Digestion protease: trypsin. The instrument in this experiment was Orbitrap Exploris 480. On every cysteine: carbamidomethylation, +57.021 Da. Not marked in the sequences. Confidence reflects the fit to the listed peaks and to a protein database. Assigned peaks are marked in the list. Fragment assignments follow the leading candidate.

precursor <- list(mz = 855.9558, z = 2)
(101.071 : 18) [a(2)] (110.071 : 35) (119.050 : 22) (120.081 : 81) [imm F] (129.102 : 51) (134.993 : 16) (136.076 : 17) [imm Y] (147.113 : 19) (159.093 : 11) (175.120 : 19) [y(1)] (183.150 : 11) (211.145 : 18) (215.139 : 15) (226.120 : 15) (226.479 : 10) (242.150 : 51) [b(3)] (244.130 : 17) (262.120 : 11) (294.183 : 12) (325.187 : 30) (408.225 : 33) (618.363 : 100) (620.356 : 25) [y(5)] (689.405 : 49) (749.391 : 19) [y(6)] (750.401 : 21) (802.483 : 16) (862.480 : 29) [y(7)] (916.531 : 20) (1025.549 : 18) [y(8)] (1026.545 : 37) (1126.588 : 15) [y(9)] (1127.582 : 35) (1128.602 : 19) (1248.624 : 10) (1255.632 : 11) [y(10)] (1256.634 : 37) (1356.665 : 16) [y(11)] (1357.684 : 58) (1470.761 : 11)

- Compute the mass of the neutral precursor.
  1709.897 Da; that is (m/z − 1.00728) times 2.

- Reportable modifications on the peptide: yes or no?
  No, none to report.

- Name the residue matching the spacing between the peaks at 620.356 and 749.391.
  Peak-to-peak difference 129.035; matches glutamate (E), residue mass 129.043.

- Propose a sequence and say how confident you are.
  AGLLTETYLEAQFVR
ID confidence: very strong
Runners-up: none

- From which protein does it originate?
  DNA replication licensing factor MCM7 (MCM7, P38132), residues 368 to 382.